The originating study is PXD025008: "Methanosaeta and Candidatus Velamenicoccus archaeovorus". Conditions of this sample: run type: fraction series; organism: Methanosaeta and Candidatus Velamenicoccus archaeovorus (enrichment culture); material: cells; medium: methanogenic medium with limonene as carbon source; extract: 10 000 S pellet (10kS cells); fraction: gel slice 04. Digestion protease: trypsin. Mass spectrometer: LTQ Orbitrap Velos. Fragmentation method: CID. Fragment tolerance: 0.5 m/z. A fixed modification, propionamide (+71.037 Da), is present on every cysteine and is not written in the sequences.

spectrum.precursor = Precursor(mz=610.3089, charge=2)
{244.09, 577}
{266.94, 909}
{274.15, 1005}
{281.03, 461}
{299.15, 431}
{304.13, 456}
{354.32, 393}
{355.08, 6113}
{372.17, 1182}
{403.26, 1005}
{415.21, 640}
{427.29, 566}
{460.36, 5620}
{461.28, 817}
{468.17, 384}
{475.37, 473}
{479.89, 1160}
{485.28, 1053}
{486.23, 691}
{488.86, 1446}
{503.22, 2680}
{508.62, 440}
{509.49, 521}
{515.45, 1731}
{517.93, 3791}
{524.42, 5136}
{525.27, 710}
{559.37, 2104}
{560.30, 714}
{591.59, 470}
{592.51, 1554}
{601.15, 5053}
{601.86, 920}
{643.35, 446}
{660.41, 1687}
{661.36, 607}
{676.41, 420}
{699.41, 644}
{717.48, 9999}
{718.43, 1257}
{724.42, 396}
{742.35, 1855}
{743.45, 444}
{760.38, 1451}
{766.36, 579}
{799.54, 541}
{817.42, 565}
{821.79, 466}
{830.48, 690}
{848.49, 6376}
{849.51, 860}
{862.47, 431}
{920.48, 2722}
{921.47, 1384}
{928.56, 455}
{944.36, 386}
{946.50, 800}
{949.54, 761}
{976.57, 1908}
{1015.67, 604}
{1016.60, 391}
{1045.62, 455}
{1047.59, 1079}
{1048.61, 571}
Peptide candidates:
1. TAAQMGTVGEVR (0.99)
Modified residues: none
Calculated monoisotopic mass: 1218.6027 Da
Precursor mass error: +0.5 ppm
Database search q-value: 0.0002
Stretches of unproven order: T1-A2
Peak annotations: 274.15 y2 +VR; 403.26 y3 +E; 460.36 y4 +G; 559.37 y5 +V; 660.41 y6 +T; 717.48 y7 +G; 848.49 y8 +M; 976.57 y9 +Q; 488.86 y9^2+; 1047.59 y10 +A; 524.42 y10^2+; 244.09 b3 +TAA; 372.17 b4 +Q; 503.22 b5 +M; 661.36 b7 +GT; 760.38 b8 +V; 817.42 b9 +G; 946.50 b10 +E; 1045.62 b11 +V; 699.41 y7-H2O; 830.48 y8-H2O; 479.89 y9-H2O^2+; 515.45 y10-H2O^2+; 354.32 b4-H2O; 485.28 b5-H2O; 742.35 b8-H2O; 799.54 b9-H2O; 928.56 b10-H2O; 475.37 a5; 601.15 prec-H2O^2+; 461.28 y4 isotope; 718.43 y7 isotope; 849.51 y8 isotope; 1048.61 y10 isotope